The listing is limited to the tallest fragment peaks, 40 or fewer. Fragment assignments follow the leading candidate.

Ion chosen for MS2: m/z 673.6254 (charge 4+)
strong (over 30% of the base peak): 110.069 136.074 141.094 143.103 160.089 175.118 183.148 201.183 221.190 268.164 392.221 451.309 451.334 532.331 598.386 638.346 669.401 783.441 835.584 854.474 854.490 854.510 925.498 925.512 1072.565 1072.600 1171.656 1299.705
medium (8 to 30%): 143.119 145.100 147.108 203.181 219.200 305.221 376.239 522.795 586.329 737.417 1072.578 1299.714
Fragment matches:
m/z 110.069: H immonium
m/z 268.164: internal PIG
m/z 392.221: b4++
m/z 532.331: b2
m/z 586.329: b8++
m/z 598.386: y2
m/z 669.401: b3
m/z 783.441: b4
m/z 854.474: b5
m/z 925.512: b6
m/z 1072.578: b7
m/z 1171.656: b8
m/z 1299.714: b9
ID: (+304.21)-LNHNAAFVQIPIGLEGDFK(+304.21)
Confidence in the match: 90%
Mods: an iTRAQ 8-plex tag on the N-terminus and an iTRAQ 8-plex tag on K19; Share of listed intensity explained: 35%; Protein match: Elongation factor G, mitochondrial (Gfm1, Q8K0D5); Position in protein: 195-213; Residues the ladder does not order: L1-N2, I10-D17, F18-K19

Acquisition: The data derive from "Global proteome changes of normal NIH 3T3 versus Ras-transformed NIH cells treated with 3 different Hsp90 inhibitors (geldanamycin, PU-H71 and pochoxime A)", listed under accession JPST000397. Sample organism: Mus musculus. The sample: material: cultured fibroblast cells; time: 24 h treatment; medium: DMEM with 10% fetal bovine serum; mixed in run: normal NIH-3T3 and Ras-transformed NIH-3T3 cells treated with vehicle (DMSO), geldanamycin, PU-H71 or pochoxime A. The digesting enzyme was trypsin. Acquired on TripleTOF 5600.